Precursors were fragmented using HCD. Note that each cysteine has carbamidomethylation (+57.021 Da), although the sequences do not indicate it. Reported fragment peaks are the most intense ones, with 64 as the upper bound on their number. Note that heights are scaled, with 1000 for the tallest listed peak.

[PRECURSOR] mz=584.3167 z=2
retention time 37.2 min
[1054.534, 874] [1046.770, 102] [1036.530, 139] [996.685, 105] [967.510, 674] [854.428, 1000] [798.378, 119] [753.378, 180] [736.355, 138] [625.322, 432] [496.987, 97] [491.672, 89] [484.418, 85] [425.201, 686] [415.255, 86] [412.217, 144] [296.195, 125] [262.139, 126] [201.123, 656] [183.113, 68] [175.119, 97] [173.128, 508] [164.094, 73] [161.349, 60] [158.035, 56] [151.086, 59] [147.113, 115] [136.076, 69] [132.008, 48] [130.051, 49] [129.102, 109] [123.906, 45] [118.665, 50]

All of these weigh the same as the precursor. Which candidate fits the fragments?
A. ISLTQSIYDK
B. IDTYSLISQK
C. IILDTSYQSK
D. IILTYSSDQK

ISLTQSIYDK, choice A.

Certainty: confident, 99%
Fragment assignments: 129.102 -> y1-H2O | 136.076 -> imm. Y | 147.113 -> y1 | 173.128 -> a2 | 183.113 -> b2-H2O | 201.123 -> b2 | 262.139 -> y2 | 296.195 -> b3-H2O | 415.255 -> b4 | 425.201 -> y3 | 625.322 -> y5 | 736.355 -> y6-NH3 | 753.378 -> y6 | 854.428 -> y7 | 967.510 -> y8 | 1036.530 -> y9-H2O | 1054.534 -> y9